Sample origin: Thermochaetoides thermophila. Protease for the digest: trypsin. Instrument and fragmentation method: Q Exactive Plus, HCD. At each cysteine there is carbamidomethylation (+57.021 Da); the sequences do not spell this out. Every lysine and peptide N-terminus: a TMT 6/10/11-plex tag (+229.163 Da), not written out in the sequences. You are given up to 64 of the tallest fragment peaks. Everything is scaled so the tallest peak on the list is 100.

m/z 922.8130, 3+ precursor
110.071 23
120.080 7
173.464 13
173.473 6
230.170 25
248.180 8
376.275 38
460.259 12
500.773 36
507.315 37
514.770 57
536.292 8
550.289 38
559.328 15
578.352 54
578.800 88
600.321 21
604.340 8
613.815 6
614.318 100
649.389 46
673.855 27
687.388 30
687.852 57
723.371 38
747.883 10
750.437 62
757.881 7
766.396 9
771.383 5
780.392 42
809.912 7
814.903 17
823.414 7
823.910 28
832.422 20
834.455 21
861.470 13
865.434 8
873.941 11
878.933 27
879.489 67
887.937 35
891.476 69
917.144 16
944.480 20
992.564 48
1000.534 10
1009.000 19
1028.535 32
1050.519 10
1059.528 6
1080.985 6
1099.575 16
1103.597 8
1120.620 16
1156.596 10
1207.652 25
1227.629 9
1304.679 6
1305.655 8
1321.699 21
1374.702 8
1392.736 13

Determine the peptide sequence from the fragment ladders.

Precursor (3+) at m/z 922.8130: neutral mass 2765.417 Da.

Reading the y ions from the C-terminus, with water plus a proton (19.018) as the start:
y1 376.275: +357.257 = K(+229.16)
y2 507.315: +131.040 = M
y3 578.352: +71.037 = A
y4 649.389: +71.037 = A
y5 750.437: +101.048 = T
y7 992.564: +242.127 = perhaps E + L/I (order unknown)
y8 1120.620: +128.056 = Q
y9 1207.652: +87.032 = S
y10 1321.699: +114.047 = N
y11 1392.736: +71.037 = A
The last y ion falls 1373.69 short of MH+, which corresponds to a gap that this step does not resolve

With a proton (1.007) as the starting point, the b ladder from the N-terminus reads:
b2 460.259: +459.252 = perhaps E + T, after taking off the terminal +229.16 (order unknown)
b3 559.328: +99.069 = V
b4 687.388: +128.060 = Q
b5 834.455: +147.067 = F
b6 891.476: +57.021 = G
b7 1028.535: +137.059 = H
b8 1099.575: +71.040 = A
b9 1156.596: +57.021 = G
b10 1227.629: +71.033 = A
b11 1374.702: +147.073 = F

Sequence with mass gaps: <gap 459.252>VQFGHAGAFANSQ<gap 242.127>TAAMK.

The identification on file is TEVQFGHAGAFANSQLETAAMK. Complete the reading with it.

[TMT6plex]-TE accounts for the 459.252 gap (calc. 459.253).
LE accounts for the 242.127 gap (calc. 242.127).
Whole peptide: calculated 2765.421 Da, measured 2765.417.

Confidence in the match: confident, 99%
Peak identities:
376.275	y1
507.315	y2
578.352	y3
649.389	y4
750.437	y5
992.564	y7
1120.620	y8
1207.652	y9
1321.699	y10
1392.736	y11
460.259	b2
559.328	b3
687.388	b4
834.455	b5
891.476	b6
1028.535	b7
514.770	b7^2
1099.575	b8
550.289	b8^2
1156.596	b9
578.800	b9^2
1227.629	b10
614.318	b10^2
1374.702	b11
687.852	b11^2
723.371	b12^2
780.392	b13^2
823.910	b14^2
887.937	b15^2
944.480	b16^2
1009.000	b17^2
1059.528	b18^2
861.470	y6-H2O
1103.597	y8-NH3
1304.679	y10-NH3
771.383	b13-H2O^2
814.903	b14-H2O^2
878.933	b15-H2O^2
1050.519	b18-H2O^2
1000.534	a7
917.144	prec-NH3^3
110.071	Imm-H
120.080	Imm-F
230.170	tag ion